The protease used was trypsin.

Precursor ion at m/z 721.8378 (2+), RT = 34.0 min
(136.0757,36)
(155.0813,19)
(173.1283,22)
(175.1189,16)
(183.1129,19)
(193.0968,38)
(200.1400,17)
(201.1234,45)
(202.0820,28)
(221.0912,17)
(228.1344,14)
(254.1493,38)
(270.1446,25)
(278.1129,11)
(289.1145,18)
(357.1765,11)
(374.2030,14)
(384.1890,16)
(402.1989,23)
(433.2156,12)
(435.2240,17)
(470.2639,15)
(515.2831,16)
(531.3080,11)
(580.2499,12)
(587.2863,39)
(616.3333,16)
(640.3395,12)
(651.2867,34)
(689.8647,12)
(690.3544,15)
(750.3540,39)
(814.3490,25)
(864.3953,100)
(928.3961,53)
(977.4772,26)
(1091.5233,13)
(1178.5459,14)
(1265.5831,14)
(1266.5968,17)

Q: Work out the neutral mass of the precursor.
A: 1441.661 Da, found by subtracting 1.00728 from the m/z and multiplying the difference by 2.

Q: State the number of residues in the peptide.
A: Residues: 13.

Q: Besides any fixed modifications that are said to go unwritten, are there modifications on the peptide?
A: Yes, it is modified: oxidation on M9.

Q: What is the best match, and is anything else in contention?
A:
#1 ISSNINYAM(+15.99)NSGR, probability 99%

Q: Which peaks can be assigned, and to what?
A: 175.1189 (y1 +R), 433.2156 (y4 +NSG), 580.2499 (y5 +M(+15.99)), 651.2867 (y6 +A), 814.3490 (y7 +Y), 928.3961 (y8 +N), 201.1234 (b2 +IS), 402.1989 (b4 +SN), 515.2831 (b5 +I), 587.2863 (y6-CH4SO), 750.3540 (y7-CH4SO), 864.3953 (y8-CH4SO), 977.4772 (y9-CH4SO), 1091.5233 (y10-CH4SO), 1265.5831 (y12-CH4SO), 183.1129 (b2-H2O), 270.1446 (b3-H2O), 384.1890 (b4-H2O), 173.1283 (a2), 374.2030 (a4), 289.1145 (internal SSN), 136.0757 (immonium Y), 1266.5968 (y12-CH4SO isotope)

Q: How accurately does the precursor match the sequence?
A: Compared with the calculated m/z (721.8383), the error amounts to -0.6 ppm.

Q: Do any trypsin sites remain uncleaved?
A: None present.